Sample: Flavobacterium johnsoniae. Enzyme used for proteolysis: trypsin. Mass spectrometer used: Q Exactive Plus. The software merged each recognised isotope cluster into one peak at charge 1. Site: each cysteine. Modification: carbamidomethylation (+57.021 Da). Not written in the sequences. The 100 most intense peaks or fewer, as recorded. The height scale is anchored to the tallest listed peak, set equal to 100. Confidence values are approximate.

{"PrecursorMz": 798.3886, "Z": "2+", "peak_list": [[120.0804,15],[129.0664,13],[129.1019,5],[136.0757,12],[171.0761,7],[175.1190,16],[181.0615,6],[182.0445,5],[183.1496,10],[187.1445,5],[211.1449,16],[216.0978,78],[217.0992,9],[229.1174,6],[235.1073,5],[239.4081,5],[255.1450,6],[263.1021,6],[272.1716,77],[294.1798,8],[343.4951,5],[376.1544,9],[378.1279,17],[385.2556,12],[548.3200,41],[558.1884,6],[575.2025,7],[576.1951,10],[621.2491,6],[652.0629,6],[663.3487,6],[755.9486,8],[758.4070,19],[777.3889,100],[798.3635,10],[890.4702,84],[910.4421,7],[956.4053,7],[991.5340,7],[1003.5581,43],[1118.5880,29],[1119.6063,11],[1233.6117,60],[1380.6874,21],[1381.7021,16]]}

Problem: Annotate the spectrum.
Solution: 175.1190 y1 +R; 272.1716 y2 +P; 385.2556 y3 +I; 548.3200 y4 +Y; 663.3487 y5 +D; 777.3889 y6 +N; 890.4702 y7 +I; 1003.5581 y8 +L; 1118.5880 y9 +D; 1233.6117 y10 +D; 1380.6874 y11 +F; 216.0978 b2 +TN; 255.1450 y2-NH3; 576.1951 b5-NH3; 183.1496 internal IP-CO; 211.1449 internal IP; 229.1174 internal DL; 235.1073 internal FD-CO; 263.1021 internal FD; 378.1279 internal FDD; 120.0804 F immonium; 136.0757 Y immonium; 217.0992 b2 iso1; 1381.7021 y11 iso1

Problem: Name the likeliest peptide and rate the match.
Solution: TNFDDLINDYIPR
Est. probability: 0.99

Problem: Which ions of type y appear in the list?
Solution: y1, y2, y3, y4, y5, y6, y7, y8, y9, y10 and y11.

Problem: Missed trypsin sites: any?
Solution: None present.

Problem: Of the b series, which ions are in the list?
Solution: b2.